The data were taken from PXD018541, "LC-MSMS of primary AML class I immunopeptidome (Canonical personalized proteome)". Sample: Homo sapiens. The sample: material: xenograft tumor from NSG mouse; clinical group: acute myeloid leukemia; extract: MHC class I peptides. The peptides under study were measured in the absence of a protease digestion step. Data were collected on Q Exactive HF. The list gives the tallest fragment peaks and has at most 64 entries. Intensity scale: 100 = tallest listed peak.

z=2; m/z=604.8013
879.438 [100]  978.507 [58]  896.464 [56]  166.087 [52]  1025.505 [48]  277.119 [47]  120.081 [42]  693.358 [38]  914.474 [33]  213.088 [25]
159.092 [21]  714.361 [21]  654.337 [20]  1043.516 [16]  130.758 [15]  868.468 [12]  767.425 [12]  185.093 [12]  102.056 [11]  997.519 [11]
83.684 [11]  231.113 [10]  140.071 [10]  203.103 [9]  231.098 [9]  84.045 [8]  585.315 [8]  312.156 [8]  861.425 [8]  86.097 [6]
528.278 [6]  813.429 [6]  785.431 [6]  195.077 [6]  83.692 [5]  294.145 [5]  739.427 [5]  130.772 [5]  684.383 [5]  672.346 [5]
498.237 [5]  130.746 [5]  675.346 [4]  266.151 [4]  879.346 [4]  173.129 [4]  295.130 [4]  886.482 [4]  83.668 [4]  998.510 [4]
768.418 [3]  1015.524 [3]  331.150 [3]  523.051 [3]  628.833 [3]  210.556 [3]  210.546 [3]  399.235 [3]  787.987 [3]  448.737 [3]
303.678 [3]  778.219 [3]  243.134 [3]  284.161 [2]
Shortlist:
#1 ETVWRLEEF, confident, 99%
Formula: C56H81N13O17
Calculated monoisotopic mass: 1207.5873 Da
Precursor error: +0.6 ppm
Intensity explained: 78%
Bonds covered: 7 of 8
Protein match: HLA class II histocompatibility antigen, DR alpha chain (HLA-DRA, P01903)
Protein positions: 65-73
Neutral mass: 1207.588 Da
Fragment assignments:
  84.045 imm. E-H2O
  86.097 imm. L/I
  102.056 a1
  120.081 imm. F
  159.092 imm. W
  166.087 y1
  203.103 a2
  213.088 b2-H2O
  231.098 b2
  243.134 int(LE)
  277.119 y2-H2O
  295.130 y2
  312.156 b3-H2O
  399.235 int(RLE)
  448.737 b7-H2O^2+
  498.237 b4-H2O
  528.278 int(RLEE)
  585.315 int(WRLE)
  654.337 b5-H2O
  672.346 b5
  675.346 y5-H2O
  693.358 y5
  767.425 b6-H2O
  785.431 b6
  861.425 y6-H2O
  879.438 y6
  886.482 a7
  896.464 b7-H2O
  914.474 b7
  978.507 y7
  1015.524 a8
  1025.505 b8-H2O
  1043.516 b8